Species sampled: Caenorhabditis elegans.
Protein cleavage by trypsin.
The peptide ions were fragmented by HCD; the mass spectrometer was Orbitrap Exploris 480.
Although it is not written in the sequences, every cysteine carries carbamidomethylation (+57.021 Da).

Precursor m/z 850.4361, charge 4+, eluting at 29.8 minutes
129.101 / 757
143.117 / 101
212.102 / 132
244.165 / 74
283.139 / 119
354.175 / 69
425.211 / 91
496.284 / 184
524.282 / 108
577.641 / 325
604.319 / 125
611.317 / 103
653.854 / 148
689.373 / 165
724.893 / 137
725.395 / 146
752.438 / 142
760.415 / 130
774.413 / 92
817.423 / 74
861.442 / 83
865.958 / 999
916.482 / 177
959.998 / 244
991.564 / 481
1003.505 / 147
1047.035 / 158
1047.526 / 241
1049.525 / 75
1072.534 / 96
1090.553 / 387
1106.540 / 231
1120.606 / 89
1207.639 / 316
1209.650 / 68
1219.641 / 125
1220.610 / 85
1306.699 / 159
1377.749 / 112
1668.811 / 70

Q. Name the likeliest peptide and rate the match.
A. GLKPSYQSSTGISSSSTPNAAAVSEPAAPRPSAPK
Probability: 99%
Not ruled out: none found

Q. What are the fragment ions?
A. 244.165 [y2] | 752.438 [y7] | 991.564 [y10] | 496.284 [y10 2+] | 1120.606 [y11] | 1207.639 [y12] | 604.319 [y12 2+] | 1306.699 [y13] | 653.854 [y13 2+] | 1377.749 [y14] | 689.373 [y14 2+] | 724.893 [y15 2+] | 760.415 [y16 2+] | 817.423 [y17 2+] | 865.958 [y18 2+] | 577.641 [y18 3+] | 916.482 [y19 2+] | 611.317 [y19 3+] | 959.998 [y20 2+] | 1003.505 [y21 2+] | 1047.035 [y22 2+] | 1090.553 [y23 2+] | 774.413 [b7] | 861.442 [b8] | 1049.525 [b10] | 1106.540 [b11] | 1219.641 [b12] | 1668.811 [b17] | 129.101 [y1-H2O] | 143.117 [a2] | 212.102 [internal PN] | 283.139 [internal PNA] | 354.175 [internal PNAA] | 425.211 [internal PNAAA] | 524.282 [internal PNAAAV] | 725.395 [y15 2+ isotope]